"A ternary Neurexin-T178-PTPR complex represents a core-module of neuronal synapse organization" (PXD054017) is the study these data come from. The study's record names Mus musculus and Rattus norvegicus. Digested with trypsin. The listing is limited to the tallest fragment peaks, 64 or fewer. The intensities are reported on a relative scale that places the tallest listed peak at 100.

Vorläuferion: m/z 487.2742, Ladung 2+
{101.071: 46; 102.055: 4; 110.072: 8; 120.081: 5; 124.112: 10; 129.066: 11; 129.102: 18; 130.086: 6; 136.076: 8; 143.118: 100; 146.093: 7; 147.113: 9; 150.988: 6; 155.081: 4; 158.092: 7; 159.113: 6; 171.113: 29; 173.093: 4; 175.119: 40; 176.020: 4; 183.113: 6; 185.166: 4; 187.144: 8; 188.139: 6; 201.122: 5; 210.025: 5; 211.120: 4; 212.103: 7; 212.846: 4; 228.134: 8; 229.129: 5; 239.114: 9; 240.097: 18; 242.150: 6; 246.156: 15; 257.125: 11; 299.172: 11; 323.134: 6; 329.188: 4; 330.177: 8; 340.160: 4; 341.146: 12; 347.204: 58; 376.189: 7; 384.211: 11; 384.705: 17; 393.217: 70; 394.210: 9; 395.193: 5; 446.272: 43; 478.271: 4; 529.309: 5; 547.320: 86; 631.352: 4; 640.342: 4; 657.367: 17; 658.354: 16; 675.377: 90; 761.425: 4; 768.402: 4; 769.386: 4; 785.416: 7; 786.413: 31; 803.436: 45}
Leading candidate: GLQQTVTAR (99%)
Precursor error: -1.4 ppm; Matched intensity: 73%; Backbone bonds with an ion: 7 of 8; Stretches of unproven order: G1-L2
Marked peaks:
{101.071: 46 "Imm-Q"; 102.055: 4 "?"; 110.072: 8 "?"; 120.081: 5 "?"; 124.112: 10 "?"; 129.066: 11 "?"; 129.102: 18 "?"; 130.086: 6 "?"; 136.076: 8 "?"; 143.118: 100 "a2+"; 146.093: 7 "?"; 147.113: 9 "?"; 150.988: 6 "?"; 155.081: 4 "int. TA-H2O"; 158.092: 7 "y1-NH3+"; 159.113: 6 "?"; 171.113: 29 "b2+"; 173.093: 4 "int. TA"; 175.119: 40 "y1+"; 176.020: 4 "?"; 183.113: 6 "int. TV-H2O"; 185.166: 4 "?"; 187.144: 8 "?"; 188.139: 6 "?"; 201.122: 5 "int. TV"; 210.025: 5 "?"; 211.120: 4 "?"; 212.103: 7 "?"; 212.846: 4 "?"; 228.134: 8 "?"; 229.129: 5 "y2-NH3+"; 239.114: 9 "?"; 240.097: 18 "?"; 242.150: 6 "int. LQ"; 246.156: 15 "y2+"; 257.125: 11 "int. QQ"; 299.172: 11 "b3+"; 323.134: 6 "?"; 329.188: 4 "?"; 330.177: 8 "y3-NH3+"; 340.160: 4 "?"; 341.146: 12 "?"; 347.204: 58 "y3+"; 376.189: 7 "?"; 384.211: 11 "?"; 384.705: 17 "?"; 393.217: 70 "y7-H2O++"; 394.210: 9 "?"; 395.193: 5 "?"; 446.272: 43 "y4+"; 478.271: 4 "precursor-H2O++"; 529.309: 5 "y5-H2O+"; 547.320: 86 "y5+"; 631.352: 4 "?"; 640.342: 4 "?"; 657.367: 17 "y6-H2O+"; 658.354: 16 "y6-NH3+"; 675.377: 90 "y6+"; 761.425: 4 "?"; 768.402: 4 "?"; 769.386: 4 "?"; 785.416: 7 "?"; 786.413: 31 "y7-NH3+"; 803.436: 45 "y7+"}